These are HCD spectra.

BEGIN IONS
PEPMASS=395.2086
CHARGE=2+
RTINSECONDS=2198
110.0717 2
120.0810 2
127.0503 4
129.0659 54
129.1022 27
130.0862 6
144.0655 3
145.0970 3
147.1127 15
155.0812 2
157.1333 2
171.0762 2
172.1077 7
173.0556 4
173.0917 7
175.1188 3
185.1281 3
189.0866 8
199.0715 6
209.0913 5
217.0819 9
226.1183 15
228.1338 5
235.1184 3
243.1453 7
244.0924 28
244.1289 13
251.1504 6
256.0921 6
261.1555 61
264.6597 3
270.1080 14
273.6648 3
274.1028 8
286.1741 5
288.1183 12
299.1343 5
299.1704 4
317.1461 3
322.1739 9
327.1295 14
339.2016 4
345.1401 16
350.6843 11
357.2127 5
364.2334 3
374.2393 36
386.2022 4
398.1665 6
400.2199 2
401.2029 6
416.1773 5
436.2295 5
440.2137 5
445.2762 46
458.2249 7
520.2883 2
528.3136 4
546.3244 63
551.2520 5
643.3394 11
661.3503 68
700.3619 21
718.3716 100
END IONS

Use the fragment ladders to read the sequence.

A precursor at m/z 395.2086 with charge 2+ means a neutral mass of 788.403 Da.

y ladder, read from the C-terminal end, beginning with water plus a proton (19.018):
y1 147.1127: +128.0949 = K
y2 261.1555: +114.0428 = N
y3 374.2393: +113.0838 = L/I
y4 445.2762: +71.0369 = A
y5 546.3244: +101.0482 = T
y6 661.3503: +115.0259 = D
y7 718.3716: +57.0213 = G
From the end of the y ladder to the whole peptide (MH+): 71.04 = A

The b series is read from the N-terminus and starts from a proton (1.007):
b ion 129.0659: +128.0586 = possibly Q, or A + G
b ion 244.0924: +115.0265 = D
b ion 345.1401: +101.0477 = T
b ion 416.1773: +71.0372 = A
Spacing between the final b ion and MH+ minus water: 355.22 = residues left unassigned

For the matched peptide, AGDTALNK, the calculated mass is 788.403 Da. The masses do not tell L from I, so that choice is not read from the ladders.

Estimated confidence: 99%
Interpreted peaks: y1 147.1127; y2 261.1555; y3 374.2393; y4 445.2762; y5 546.3244; y5²⁺ 273.6648; y6 661.3503; y7 718.3716; b2 129.0659; b3 244.0924; b4 345.1401; b5 416.1773; y1-H2O 129.1022; y1-NH3 130.0862; y2-H2O 243.1453; y2-NH3 244.1289; y3-NH3 357.2127; y5-H2O 528.3136; y5-H2O²⁺ 264.6597; y6-H2O 643.3394; y6-H2O²⁺ 322.1739; y7-H2O 700.3619; y7-H2O²⁺ 350.6843; b4-H2O 327.1295; b5-H2O 398.1665; a4 317.1461; precursor-H2O²⁺ 386.2022; internal TA-CO 145.0970; internal TA-H2O 155.0812; internal AL-CO 157.1333; internal GD 173.0556; internal TA 173.0917; internal AL 185.1281; internal DT-CO 189.0866; internal DT-H2O 199.0715; internal DT 217.0819; internal LN 228.1338; internal GDT-H2O 256.0921; internal DTA-H2O 270.1080; internal GDT 274.1028; internal TAL 286.1741; internal DTA 288.1183; internal ALN 299.1704; internal TALN 400.2199; internal DTAL 401.2029